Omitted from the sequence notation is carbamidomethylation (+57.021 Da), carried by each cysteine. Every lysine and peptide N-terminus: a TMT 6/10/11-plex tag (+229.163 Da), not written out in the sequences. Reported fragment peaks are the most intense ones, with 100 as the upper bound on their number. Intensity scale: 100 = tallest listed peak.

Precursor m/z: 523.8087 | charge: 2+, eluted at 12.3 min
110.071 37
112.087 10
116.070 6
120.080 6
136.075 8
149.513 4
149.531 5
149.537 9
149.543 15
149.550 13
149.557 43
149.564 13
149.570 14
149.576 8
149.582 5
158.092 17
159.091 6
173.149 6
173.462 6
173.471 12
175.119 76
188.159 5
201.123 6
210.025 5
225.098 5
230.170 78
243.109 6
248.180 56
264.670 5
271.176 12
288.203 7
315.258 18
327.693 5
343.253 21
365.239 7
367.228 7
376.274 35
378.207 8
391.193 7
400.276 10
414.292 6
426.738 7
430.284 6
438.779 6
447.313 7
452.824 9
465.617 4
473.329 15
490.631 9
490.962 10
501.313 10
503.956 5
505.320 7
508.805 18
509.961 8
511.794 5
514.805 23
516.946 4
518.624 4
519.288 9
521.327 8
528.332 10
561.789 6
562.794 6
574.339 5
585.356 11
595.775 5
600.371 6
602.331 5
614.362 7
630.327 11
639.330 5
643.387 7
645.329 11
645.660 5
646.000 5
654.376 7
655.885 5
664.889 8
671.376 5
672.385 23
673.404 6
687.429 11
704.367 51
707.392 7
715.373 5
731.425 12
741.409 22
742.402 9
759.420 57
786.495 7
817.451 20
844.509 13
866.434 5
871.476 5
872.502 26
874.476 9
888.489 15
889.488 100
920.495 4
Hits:
1. LGQGSSLR | firm, 99%
Modifications: only the fixed ones | Chemical formula: C41[13C]4H80N13[15N]O14 | Calculated mass: 1045.6083 Da | Mass error: -5.2 ppm | Bond coverage: 7 of 7 | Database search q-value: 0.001 | From protein: Ubiquitin carboxyl-terminal hydrolase-like protein (CTHT_0026420, G0S6J3) | Residues: 2610-2617 | Precursor neutral mass: 1045.603 Da | Residues whose order the peaks leave open: none
Interpreted peaks: 175.119 (y1), 288.203 (y2), 519.288 (y5), 704.367 (y7), 343.253 (b1), 400.276 (b2), 528.332 (b3), 585.356 (b4), 672.385 (b5), 759.420 (b6), 872.502 (b7), 158.092 (y1-NH3), 271.176 (y2-NH3), 630.327 (y6-NH3), 654.376 (b5-H2O), 741.409 (b6-H2O), 742.402 (b6-NH3), 315.258 (a1), 731.425 (a6), 844.509 (a7), 514.805 (precursor-H2O 2+), 243.109 (internal-GQG), 112.087 (imm R-NH3), 230.170 (intact tag)

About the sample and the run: Sampled organism(s): Thermochaetoides thermophila. Sample details: strain: CGMCC 3.17990; material: mycelium; medium: CCM medium; time: 3 days growth; temperature: 30, 50 and 55 °C mixed in one TMT set; fraction: 3. Digestion: trypsin. How were the spectra acquired? On Q Exactive Plus, using HCD.